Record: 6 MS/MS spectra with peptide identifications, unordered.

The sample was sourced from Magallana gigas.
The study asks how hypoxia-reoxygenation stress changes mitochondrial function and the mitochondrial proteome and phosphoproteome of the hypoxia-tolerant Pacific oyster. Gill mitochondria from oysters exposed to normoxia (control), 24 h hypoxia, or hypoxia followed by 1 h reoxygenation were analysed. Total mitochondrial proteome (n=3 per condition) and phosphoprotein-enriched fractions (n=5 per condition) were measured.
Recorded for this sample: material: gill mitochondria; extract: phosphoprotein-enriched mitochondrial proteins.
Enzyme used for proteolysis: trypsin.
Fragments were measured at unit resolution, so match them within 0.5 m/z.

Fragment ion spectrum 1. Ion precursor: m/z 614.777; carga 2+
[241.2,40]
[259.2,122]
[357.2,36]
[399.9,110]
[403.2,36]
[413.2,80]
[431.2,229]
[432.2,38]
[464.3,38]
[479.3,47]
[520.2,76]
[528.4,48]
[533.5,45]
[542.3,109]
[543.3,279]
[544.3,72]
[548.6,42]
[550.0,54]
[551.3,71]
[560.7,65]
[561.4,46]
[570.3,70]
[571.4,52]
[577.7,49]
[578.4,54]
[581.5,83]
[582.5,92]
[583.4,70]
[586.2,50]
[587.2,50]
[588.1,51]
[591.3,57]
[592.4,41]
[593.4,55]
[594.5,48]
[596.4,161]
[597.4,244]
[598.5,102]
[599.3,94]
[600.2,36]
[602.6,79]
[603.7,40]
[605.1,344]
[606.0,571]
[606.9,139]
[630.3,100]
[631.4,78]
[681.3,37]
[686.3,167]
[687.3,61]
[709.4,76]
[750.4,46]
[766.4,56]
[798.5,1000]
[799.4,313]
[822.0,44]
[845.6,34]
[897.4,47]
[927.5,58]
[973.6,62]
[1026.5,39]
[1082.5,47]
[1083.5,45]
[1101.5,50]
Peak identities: 543.3 -> y5, 630.3 -> y6, 798.5 -> y8, 399.9 -> y8^2+, 927.5 -> y9, 464.3 -> y9^2+, 431.2 -> b4, 686.3 -> b7, 413.2 -> b4-H2O, 403.2 -> a4, 1026.5 -> a11, 606.0 -> prec-H2O^2+, 432.2 -> b4 iso1, 544.3 -> y5 iso1, 687.3 -> b7 iso1, 799.4 -> y8 iso1
Suggested sequence: GDEEPASPEAAR - 99%
Elemental formula: C49H77N15O22
Theoretical neutral mass: 1227.5368 Da
Intensity explained: 48%
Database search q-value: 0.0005
Precursor neutral mass: 1227.539 Da

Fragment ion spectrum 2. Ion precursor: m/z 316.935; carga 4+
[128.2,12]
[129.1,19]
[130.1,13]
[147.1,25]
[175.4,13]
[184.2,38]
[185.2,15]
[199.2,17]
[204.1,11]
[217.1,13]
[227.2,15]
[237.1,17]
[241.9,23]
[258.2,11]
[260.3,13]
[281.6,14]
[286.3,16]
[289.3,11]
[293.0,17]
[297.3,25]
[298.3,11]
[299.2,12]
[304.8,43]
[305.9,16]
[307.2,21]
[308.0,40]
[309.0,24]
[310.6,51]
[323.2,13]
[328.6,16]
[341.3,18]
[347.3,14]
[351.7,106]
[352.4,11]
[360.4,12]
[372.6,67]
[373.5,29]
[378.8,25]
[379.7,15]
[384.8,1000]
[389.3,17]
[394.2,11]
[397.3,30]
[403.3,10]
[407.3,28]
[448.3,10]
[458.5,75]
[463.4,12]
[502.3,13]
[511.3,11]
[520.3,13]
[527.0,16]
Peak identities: 147.1 -> y1, 407.3 -> b4
Suggested sequence: TGTFIGLDSLLK - 90%
Elemental formula: C58H97N13O18
Theoretical neutral mass: 1263.7075 Da
Intensity explained: 2%
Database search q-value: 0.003
Precursor neutral mass: 1263.711 Da

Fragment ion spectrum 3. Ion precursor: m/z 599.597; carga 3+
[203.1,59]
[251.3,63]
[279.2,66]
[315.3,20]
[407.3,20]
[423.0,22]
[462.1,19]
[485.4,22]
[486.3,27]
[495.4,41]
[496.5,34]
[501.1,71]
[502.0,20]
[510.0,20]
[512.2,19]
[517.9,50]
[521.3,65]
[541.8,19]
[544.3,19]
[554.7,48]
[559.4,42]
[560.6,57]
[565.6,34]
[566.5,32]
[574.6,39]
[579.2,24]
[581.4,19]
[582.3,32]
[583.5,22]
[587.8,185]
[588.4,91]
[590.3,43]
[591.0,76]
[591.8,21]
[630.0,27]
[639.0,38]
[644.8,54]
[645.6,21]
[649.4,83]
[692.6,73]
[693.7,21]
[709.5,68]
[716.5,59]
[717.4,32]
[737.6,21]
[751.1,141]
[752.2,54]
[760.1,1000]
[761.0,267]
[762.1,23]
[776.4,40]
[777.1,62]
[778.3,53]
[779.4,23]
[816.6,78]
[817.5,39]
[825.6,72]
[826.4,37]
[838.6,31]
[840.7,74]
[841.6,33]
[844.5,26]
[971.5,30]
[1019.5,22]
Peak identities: 407.3 -> y3, 521.3 -> y4, 649.4 -> y5, 644.8 -> y10^2+, 709.5 -> y11^2+, 760.1 -> y12^2+, 825.6 -> y13^2+, 279.2 -> b2, 1019.5 -> b8, 639.0 -> b10^2+, 751.1 -> y12-H2O^2+, 251.3 -> a2
Suggested sequence: FMTEMHELEQNTMR - 99%
Elemental formula: C74H117N21O25S3
Theoretical neutral mass: 1795.7692 Da
Intensity explained: 42%
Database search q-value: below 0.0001
Precursor neutral mass: 1795.769 Da

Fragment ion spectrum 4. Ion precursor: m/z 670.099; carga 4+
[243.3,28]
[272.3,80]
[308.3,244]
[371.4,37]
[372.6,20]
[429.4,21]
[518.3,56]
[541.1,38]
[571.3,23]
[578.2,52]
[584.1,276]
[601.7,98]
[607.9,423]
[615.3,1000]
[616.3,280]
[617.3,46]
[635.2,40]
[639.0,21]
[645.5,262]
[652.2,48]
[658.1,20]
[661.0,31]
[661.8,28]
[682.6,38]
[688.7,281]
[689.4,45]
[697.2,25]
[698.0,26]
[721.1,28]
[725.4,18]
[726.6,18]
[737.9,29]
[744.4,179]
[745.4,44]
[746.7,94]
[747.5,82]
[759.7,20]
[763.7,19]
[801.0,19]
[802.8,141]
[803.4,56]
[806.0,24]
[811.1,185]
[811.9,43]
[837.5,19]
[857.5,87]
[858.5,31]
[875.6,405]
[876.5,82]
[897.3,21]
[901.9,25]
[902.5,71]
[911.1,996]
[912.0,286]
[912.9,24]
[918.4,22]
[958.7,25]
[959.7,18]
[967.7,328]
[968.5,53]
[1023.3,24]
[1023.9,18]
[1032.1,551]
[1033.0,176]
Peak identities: 272.3 -> y2, 371.4 -> y3, 518.3 -> y4, 615.3 -> y5, 308.3 -> y5^2+, 744.4 -> y6, 857.5 -> y7, 746.7 -> b13^2+, 811.1 -> b14^2+, 875.6 -> b15^2+, 584.1 -> b15^3+, 911.1 -> b16^2+, 607.9 -> b16^3+, 967.7 -> b17^2+, 645.5 -> b17^3+, 1032.1 -> b18^2+, 688.7 -> b18^3+ or b12-H2O^2+, 616.3 -> y5 iso1, 745.4 -> y6 iso1, 858.5 -> y7 iso1
Suggested sequence: EAYHSNQILHSLVQEALEPFVPR - 99%
Elemental formula: C121H185N33O36
Theoretical neutral mass: 2676.3660 Da
Intensity explained: 74%
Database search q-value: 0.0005
Precursor neutral mass: 2676.367 Da

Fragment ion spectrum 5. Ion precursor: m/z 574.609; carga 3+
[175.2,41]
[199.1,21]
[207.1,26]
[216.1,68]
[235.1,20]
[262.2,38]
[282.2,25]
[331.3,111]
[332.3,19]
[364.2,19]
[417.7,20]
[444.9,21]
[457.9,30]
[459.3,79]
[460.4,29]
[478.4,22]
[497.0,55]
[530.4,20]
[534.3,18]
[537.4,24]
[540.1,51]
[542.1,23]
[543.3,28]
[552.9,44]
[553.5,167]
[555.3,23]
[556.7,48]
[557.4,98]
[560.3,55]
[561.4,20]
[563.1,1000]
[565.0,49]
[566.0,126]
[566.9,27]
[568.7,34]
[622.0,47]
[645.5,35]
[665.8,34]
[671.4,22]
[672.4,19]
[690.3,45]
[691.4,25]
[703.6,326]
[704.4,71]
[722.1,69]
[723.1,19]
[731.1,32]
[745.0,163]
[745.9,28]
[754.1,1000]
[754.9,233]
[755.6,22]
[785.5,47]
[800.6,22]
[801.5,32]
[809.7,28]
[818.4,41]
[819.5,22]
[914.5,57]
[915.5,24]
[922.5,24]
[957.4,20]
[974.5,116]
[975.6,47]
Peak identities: 175.2 -> y1, 262.2 -> y2, 417.7 -> y7^2+, 565.0 -> y9^2+, 622.0 -> y10^2+, 703.6 -> y11^2+, 754.1 -> y12^2+, 216.1 -> b2, 731.1 -> b12^2+, 745.0 -> y12-H2O^2+, 199.1 -> b2-NH3
Suggested sequence: SQTYNFFSIDKESR - 99%
Elemental formula: C76H112N20O26
Theoretical neutral mass: 1720.8057 Da
Intensity explained: 35%
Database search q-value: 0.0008
Precursor neutral mass: 1720.805 Da

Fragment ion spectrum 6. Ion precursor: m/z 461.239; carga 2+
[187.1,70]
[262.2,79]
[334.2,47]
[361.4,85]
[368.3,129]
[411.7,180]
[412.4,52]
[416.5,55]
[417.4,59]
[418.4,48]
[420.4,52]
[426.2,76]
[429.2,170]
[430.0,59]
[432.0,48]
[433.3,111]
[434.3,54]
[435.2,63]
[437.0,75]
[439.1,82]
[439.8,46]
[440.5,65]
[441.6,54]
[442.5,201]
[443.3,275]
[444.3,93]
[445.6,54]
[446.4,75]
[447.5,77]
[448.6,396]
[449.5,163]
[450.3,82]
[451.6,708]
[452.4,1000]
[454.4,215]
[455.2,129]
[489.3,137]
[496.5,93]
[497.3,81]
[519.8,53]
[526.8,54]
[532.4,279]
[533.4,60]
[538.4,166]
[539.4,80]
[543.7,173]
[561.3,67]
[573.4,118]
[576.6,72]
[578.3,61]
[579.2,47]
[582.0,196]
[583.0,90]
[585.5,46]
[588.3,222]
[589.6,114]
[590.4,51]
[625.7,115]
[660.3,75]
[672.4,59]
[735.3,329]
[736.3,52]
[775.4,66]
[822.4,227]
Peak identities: 262.2 -> y2, 489.3 -> y4, 588.3 -> y5, 735.3 -> y6, 368.3 -> y6^2+, 822.4 -> y7, 411.7 -> y7^2+, 187.1 -> b2, 334.2 -> b3, 433.3 -> b4, 561.3 -> b5, 660.3 -> b6, 775.4 -> b7, 452.4 -> prec-H2O^2+, 736.3 -> y6 iso1
Suggested sequence: VSM[+15.9949]VQVDK - 99%
Elemental formula: C38H68N10O14S
Theoretical neutral mass: 920.4637 Da
Intensity explained: 33%
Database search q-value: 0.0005
Precursor neutral mass: 920.463 Da